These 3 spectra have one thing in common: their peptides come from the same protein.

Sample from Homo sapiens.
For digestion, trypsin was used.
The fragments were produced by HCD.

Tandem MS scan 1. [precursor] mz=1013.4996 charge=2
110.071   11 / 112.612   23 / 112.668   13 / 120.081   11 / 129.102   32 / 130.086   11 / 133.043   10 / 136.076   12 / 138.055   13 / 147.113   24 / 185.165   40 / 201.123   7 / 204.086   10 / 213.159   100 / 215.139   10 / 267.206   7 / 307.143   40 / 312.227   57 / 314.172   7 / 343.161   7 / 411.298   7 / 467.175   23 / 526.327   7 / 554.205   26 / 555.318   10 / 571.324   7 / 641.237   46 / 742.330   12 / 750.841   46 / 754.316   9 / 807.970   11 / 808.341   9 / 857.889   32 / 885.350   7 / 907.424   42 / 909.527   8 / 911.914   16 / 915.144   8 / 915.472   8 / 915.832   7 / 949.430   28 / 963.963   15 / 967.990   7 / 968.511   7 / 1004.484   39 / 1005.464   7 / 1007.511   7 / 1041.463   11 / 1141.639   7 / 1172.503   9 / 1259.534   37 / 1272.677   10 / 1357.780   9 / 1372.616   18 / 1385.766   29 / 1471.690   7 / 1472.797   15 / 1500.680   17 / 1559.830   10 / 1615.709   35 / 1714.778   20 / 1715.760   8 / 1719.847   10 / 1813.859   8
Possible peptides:
  VLVVDQLSMRMLSSC[Carbamidomethyl]C[Carbamidomethyl]K, high, 99%
Peak identities: 129.102 is y1-H2O | 130.086 is y1-NH3 | 133.043 is imm C(cam) | 147.113 is y1 | 185.165 is a2 | 201.123 is int. LS | 213.159 is b2 | 307.143 is y2 | 312.227 is b3 | 314.172 is int. VVD | 343.161 is int. VDQ | 411.298 is b4 | 467.175 is y3 | 526.327 is b5 | 554.205 is y4 | 571.324 is b10²⁺ | 641.237 is y5 | 742.330 is y12-NH3²⁺ | 750.841 is y12²⁺ | 754.316 is y6 | 857.889 is y14²⁺ | 907.424 is y15²⁺ | 963.963 is y16²⁺ | 968.511 is b9-NH3 | 1004.484 is parent-H2O²⁺ | 1041.463 is y8 | 1141.639 is b10 | 1172.503 is y9 | 1259.534 is y10 | 1272.677 is b11 | 1372.616 is y11 | 1385.766 is b12 | 1472.797 is b13 | 1500.680 is y12 | 1559.830 is b14 | 1615.709 is y13 | 1714.778 is y14 | 1719.847 is b15

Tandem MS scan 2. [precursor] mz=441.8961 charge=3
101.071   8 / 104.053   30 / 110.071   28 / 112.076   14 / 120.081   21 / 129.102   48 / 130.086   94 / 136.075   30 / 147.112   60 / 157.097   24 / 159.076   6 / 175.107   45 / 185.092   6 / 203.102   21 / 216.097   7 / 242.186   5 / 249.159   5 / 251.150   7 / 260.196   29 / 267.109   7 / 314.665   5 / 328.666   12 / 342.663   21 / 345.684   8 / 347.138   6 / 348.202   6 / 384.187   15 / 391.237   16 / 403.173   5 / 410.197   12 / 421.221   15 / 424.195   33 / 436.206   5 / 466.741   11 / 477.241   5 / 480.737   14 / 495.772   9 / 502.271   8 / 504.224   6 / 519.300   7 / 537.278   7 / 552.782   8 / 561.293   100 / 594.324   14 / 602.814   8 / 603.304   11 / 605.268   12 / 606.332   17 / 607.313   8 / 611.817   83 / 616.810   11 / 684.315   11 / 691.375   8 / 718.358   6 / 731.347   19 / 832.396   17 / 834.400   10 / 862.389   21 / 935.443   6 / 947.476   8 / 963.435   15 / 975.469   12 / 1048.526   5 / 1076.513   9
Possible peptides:
  TTMRDLSQMLK, high, 99%
Peak identities: 101.071 is imm Q | 104.053 is imm M | 129.102 is y1-H2O | 130.086 is y1-NH3 | 147.112 is y1 | 175.107 is a2 | 185.092 is b2-H2O | 203.102 is b2 | 216.097 is int. SQ | 242.186 is y2-H2O | 260.196 is y2 | 347.138 is int. SQM | 391.237 is y3 | 403.173 is int. MRD | 495.772 is y8²⁺ | 502.271 is y4-NH3 | 504.224 is int. TMRD | 519.300 is y4 | 552.782 is y9-NH3²⁺ | 561.293 is y9²⁺ | 602.814 is y10-H2O²⁺ | 603.304 is y10-NH3²⁺ | 605.268 is b5 | 606.332 is y5 | 611.817 is y10²⁺ | 718.358 is b6

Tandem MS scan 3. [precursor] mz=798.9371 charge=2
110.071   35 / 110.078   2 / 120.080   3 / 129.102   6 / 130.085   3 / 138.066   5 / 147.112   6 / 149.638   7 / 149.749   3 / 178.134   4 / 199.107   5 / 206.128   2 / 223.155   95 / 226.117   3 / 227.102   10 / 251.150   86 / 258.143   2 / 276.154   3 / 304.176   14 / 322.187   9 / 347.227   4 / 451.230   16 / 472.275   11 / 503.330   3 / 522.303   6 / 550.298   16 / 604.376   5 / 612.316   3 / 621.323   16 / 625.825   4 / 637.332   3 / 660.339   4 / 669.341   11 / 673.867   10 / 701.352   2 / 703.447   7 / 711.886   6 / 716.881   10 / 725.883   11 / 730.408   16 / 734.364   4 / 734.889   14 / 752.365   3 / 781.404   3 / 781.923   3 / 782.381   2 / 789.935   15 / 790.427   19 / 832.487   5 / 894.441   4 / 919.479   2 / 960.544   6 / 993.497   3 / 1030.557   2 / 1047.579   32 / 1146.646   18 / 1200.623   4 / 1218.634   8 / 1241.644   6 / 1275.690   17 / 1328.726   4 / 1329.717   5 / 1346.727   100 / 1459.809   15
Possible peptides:
  HIAEVSQEVTRSLK, high, 99%
Peak identities: 110.071 is imm H | 129.102 is y1-H2O | 130.085 is y1-NH3 | 147.112 is y1 | 223.155 is a2 | 251.150 is b2 | 304.176 is b3-H2O | 322.187 is b3 | 347.227 is y3 | 451.230 is b4 | 503.330 is y4 | 522.303 is a5 | 550.298 is b5 | 604.376 is y5 | 625.825 is b11²⁺ | 637.332 is b6 | 660.339 is b12-H2O²⁺ | 669.341 is b12²⁺ | 673.867 is y12²⁺ | 703.447 is y6 | 716.881 is b13-H2O²⁺ | 725.883 is b13²⁺ | 730.408 is y13²⁺ | 789.935 is parent-H2O²⁺ | 790.427 is parent-NH3²⁺ | 832.487 is y7 | 960.544 is y8 | 993.497 is b9 | 1030.557 is y9-NH3 | 1047.579 is y9 | 1146.646 is y10 | 1275.690 is y11 | 1328.726 is y12-H2O | 1346.727 is y12 | 1459.809 is y13

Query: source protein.
Syntaxin-binding protein 1 (STXBP1, P61764).

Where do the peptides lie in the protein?
VLVVDQLSMRMLSSCCK (30-46), HIAEVSQEVTRSLK (295-308), TTMRDLSQMLK (322-332).

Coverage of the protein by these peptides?
In residues: 42 of 594, or 7%.